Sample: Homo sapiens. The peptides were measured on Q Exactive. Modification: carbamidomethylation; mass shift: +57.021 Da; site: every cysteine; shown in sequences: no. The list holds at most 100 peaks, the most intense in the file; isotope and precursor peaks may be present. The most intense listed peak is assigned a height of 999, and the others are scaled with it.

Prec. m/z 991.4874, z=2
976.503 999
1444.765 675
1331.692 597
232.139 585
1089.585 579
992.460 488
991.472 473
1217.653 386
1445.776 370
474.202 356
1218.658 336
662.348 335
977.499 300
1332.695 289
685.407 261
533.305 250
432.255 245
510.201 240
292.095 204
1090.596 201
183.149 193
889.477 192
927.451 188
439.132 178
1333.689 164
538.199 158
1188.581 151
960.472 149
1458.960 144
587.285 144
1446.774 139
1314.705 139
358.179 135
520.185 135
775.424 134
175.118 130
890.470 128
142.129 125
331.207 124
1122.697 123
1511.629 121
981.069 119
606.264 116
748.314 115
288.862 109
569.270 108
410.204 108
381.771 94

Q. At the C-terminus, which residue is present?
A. R, arginine.

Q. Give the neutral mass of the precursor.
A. 1980.960 Da, found by subtracting 1.00728 from the m/z and multiplying the difference by 2.

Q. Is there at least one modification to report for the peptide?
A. Yes. Present: oxidation on M3 and oxidation on M4.

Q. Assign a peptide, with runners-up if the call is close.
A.
1) GSM[+15.9949]M[+15.9949]VLNQLSNLETTVGR [0.99]

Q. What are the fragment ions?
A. y9 = 976.50, y13 = 1444.77, y12 = 1331.69, y2 = 232.14, y10 = 1089.59, parent++ = 991.47, y11 = 1217.65, y13 M+1 = 1445.78, b5-CH4SO = 474.20, y11 M+1 = 1218.66, y6 = 662.35, y9 M+1 = 977.50, y12 M+1 = 1332.70, y5 = 533.31, y4 = 432.26, a5 = 510.20, b3 = 292.10, y10 M+1 = 1090.60, y8 = 889.48, b4 = 439.13, y12 M+2 = 1333.69, b5 = 538.20, b6-CH4SO = 587.29, y13 M+2 = 1446.77, b5-H2O = 520.19, y7 = 775.42, y1 = 175.12, y8 M+1 = 890.47, y3 = 331.21, b7-NH3 = 748.31